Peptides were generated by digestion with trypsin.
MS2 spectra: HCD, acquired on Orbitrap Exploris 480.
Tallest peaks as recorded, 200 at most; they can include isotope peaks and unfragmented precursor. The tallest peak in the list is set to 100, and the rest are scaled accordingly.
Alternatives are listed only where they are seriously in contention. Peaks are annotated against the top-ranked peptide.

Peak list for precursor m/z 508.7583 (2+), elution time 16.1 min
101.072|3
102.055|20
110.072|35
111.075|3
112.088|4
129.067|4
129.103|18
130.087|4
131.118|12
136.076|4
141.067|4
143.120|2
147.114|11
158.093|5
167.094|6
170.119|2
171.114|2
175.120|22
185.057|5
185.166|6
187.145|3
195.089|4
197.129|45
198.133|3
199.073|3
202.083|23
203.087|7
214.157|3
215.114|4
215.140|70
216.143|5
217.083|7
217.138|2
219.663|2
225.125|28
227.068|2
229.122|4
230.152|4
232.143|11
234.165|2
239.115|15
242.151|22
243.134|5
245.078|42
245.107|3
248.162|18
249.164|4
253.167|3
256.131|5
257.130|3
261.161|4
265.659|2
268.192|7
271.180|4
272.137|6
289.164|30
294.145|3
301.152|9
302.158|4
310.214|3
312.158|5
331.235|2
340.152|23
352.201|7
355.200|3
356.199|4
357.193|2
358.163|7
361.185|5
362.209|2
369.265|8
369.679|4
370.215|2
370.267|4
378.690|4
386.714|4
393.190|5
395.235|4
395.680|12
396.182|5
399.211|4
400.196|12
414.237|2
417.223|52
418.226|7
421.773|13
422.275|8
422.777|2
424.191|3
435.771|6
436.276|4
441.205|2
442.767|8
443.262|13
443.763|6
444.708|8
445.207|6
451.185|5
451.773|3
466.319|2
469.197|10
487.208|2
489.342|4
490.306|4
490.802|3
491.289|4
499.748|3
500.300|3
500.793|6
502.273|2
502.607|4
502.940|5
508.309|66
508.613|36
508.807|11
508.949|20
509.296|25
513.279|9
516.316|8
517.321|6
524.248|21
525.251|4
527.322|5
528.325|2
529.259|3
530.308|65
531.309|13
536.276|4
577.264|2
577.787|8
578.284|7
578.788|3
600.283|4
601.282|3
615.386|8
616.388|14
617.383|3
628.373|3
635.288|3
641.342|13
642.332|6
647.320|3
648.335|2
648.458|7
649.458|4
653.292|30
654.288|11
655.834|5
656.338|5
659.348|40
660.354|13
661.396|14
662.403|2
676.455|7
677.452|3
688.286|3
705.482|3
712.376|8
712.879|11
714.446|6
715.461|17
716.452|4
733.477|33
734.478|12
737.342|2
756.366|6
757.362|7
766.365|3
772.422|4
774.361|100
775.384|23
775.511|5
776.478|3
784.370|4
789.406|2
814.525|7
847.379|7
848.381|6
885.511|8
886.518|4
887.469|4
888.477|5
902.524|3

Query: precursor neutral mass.
1015.502 Da. Working: subtract the proton mass 1.00728 from the m/z, then multiply by 2.

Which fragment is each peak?
- Q immonium, 101.072
- a1, 102.055
- R-17 immonium, 112.088
- y1-17, 158.093
- y1, 175.120
- int(LQ-28), 214.157
- a2, 215.140
- a2 isotope, 216.143
- int(DE-28), 217.083
- b2-18, 225.125
- int(DE-18), 227.068
- int(LQ), 242.151
- b2, 243.134
- int(DE), 245.078
- y4^2+, 265.659
- y2-17, 272.137
- y2, 289.164
- b3-18, 340.152
- b3, 358.163
- y6-18^2+, 378.690
- y3-18, 399.211
- y3-17, 400.196
- y3, 417.223
- y3 isotope, 418.226
- b4-18, 469.197
- b4, 487.208
- parent-18^2+, 499.748
- y4-17, 513.279
- y4, 530.308
- y4 isotope, 531.309
- b5, 600.283
- b5 isotope, 601.282
- y5-18, 641.342
- y5-17, 642.332
- y5, 659.348
- y5 isotope, 660.354
- y6-18, 756.366
- y6-17, 757.362
- y7, 887.469

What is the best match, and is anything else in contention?
#1 ELDELQNR | almost certain, 99%
Likely co-fragmented peptide: SNVVVGQAIK/2 at m/z 507.80, with y1 147.114, b2 202.083, b3 301.152, y3 331.235, y5 516.316, y6 615.386